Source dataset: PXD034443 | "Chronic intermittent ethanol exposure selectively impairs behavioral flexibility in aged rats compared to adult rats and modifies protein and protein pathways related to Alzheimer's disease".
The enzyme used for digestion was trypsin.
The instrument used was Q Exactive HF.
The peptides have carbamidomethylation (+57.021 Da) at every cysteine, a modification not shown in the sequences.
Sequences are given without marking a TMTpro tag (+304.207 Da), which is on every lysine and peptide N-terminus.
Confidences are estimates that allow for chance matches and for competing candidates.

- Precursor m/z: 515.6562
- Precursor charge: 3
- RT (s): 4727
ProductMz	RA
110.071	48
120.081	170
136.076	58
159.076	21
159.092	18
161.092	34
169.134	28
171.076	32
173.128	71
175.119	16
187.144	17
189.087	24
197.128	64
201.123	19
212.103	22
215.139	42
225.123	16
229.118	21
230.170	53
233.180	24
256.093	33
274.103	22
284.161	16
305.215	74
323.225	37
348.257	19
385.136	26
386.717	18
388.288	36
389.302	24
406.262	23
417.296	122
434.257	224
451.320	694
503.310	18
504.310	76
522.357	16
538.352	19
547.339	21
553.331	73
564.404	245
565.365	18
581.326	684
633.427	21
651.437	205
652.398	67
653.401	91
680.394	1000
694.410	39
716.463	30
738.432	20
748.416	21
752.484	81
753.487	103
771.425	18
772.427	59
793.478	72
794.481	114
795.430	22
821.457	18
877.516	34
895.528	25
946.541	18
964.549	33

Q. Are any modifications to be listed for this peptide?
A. No modifications to list.

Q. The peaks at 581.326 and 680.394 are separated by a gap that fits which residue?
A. It works out to 99.068, which fits valine (V) (residue mass 99.068).

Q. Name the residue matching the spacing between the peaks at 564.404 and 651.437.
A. The gap equals 87.033 and corresponds to serine (S), which has a residue mass of 87.032.

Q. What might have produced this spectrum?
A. EFVITSLK [99%]

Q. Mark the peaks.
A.
680.394 → b3
451.320 → y1
581.326 → b2
564.404 → y2
434.257 → b1
651.437 → y3
120.081 → imm(F)
752.484 → y4
305.215 → cleaved tag
553.331 → a2
793.478 → b4
173.128 → int SL-CO
652.398 → a3
197.128 → int IT-H2O
215.139 → int IT
161.092 → int TS-CO
171.076 → int TS-H2O
189.087 → int TS
406.262 → a1
633.427 → y3-H2O
201.123 → int SL
187.144 → int IT-CO

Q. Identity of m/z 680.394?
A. The annotation at m/z 680.394 is b3, which stands for the first 3 residues (EFV), charge 1+.

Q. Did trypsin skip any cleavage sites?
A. None present.

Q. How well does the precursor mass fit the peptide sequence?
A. Calculated m/z 515.6563 implies an error of -0.2 ppm.